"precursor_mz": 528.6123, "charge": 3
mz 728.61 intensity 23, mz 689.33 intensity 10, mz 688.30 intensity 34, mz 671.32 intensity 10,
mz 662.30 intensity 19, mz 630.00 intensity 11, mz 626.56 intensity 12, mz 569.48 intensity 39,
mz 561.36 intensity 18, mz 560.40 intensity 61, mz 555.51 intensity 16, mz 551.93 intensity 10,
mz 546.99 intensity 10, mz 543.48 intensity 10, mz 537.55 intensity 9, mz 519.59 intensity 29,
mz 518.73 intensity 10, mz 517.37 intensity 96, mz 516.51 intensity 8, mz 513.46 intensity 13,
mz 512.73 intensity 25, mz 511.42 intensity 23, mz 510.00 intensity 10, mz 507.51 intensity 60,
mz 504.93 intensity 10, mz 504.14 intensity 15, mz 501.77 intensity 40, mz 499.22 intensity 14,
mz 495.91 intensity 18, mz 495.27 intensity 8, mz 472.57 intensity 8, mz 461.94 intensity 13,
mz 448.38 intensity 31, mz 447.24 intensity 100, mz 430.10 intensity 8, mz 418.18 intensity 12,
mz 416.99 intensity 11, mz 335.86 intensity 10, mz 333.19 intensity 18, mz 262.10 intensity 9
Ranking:
- KKIEYSM[Oxidation]QLNASR, near certain
Chemical formula: C67H114N20O22S | Monoisotopic mass: 1582.8137 Da | Mass error: +0.8 ppm | Precursor neutral mass: 1582.815 Da | Order taken from the database: K2-E4, S6-M7, S12-R13
Assignments: {"y2 +SR": 262.10, "y3 +A": 333.19, "y4 +N": 447.24, "y6 +QL": 688.30, "y8^2 +SM[Oxidation]": 461.94, "y9^2 +Y": 543.48, "y12^2 +KIE": 728.61, "b4": 499.22, "b8^2": 512.73, "b9^2 +L": 569.48, "b10^2 +N": 626.56, "y6-17": 671.32, "y7^2 or b10^3": 418.18, "y5 or b9-18^2": 560.40, "b5 or b11^2": 662.30, "y4 M+1": 448.38, "y6 M+1": 689.33}

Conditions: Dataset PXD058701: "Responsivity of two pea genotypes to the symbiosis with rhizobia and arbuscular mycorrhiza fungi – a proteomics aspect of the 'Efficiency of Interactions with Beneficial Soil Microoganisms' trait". The origin of the sample is Lathyrus oleraceus. Experimental condition: strain: k-3358 (low responsive); material: root; treatment: Rhizobium leguminosarum bv. viciae RCAM 1026 + arbuscular mycorrhizal fungi; time: 4 weeks growth; medium: non-sterile soil. Digestion: trypsin. The instrument in this experiment was LTQ Orbitrap; ions were fragmented by CID. Fragment masses are of low resolution, good to about 0.5 m/z.